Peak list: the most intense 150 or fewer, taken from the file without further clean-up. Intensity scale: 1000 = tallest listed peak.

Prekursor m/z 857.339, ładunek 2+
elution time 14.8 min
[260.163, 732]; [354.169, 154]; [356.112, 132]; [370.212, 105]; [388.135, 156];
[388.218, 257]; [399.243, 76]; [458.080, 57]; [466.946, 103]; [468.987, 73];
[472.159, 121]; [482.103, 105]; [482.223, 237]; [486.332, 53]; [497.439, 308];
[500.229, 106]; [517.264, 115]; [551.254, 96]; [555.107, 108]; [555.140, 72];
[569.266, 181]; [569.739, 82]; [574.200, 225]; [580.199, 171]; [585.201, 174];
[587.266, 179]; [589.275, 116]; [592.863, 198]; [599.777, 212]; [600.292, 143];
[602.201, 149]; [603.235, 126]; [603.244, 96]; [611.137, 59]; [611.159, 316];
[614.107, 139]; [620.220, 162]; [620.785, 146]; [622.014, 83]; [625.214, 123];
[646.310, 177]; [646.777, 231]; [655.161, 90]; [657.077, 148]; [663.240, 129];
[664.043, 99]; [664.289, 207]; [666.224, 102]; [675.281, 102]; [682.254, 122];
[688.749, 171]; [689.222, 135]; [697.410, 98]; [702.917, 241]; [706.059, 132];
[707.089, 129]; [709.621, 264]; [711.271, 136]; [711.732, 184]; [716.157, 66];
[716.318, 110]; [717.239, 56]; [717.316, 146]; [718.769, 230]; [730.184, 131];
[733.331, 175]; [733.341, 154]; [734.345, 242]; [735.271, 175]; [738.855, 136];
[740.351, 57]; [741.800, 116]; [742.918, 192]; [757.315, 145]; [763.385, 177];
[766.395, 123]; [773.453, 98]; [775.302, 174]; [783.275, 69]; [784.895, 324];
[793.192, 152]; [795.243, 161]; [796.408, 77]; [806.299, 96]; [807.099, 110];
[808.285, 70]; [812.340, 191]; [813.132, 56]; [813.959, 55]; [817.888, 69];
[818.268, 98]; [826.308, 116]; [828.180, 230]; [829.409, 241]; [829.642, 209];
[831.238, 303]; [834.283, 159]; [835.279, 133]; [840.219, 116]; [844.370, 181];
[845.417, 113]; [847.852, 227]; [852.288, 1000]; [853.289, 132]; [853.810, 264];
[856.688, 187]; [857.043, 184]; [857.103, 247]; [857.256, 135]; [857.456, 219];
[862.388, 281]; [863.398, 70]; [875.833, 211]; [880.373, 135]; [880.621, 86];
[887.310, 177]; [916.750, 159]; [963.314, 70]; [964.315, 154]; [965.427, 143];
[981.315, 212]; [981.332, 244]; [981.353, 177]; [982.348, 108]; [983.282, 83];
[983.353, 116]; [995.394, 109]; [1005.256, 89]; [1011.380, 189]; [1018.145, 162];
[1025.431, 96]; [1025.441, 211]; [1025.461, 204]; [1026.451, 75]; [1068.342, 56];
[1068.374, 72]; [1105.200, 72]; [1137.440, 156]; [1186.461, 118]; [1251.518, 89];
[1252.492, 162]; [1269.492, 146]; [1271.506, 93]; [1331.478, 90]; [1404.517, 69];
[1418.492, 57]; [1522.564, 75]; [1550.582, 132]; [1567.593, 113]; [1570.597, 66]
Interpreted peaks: 260.163 is y2, 370.212 is y3-18, 388.135 is int(EEE), 388.218 is y3, 500.229 is y4-17, 517.264 is y4, 574.200 is b5, 646.310 is y5, 689.222 is b6, 716.318 is y6-17, 733.341 is y6, 834.283 is b7-18, 835.279 is b7-18 isotope, 844.370 is y7-18, 852.288 is b7, 853.289 is b7 isotope, 862.388 is y7, 863.398 is y7 isotope, 963.314 is b8-18, 981.332 is b8, 1025.441 is y8, 1026.451 is y8 isotope, 1068.374 is b9, 1251.518 is y10-18, 1252.492 is y10-17, 1269.492 is y10, 1550.582 is b13-17, 1567.593 is b13
First choice: GEEEEDYESEEQLQ
Confidence: near certain
Other candidates: n/a
Mods: none | Theoretical neutral mass: 1712.6537 Da | Matched intensity: 24% | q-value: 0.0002 | From protein: Ubiquinone biosynthesis protein COQ9, mitochondrial (Coq9, Q8K1Z0) | Protein's organism: Mus musculus | Precursor neutral mass: 1712.663 Da | Order not shown by the fragments: G1-E4

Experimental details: The origin of the sample is Mus musculus. Sample details: material: liver; extract: endogenous peptide extract. The samples were not digested with a protease. Recorded on timsTOF HT.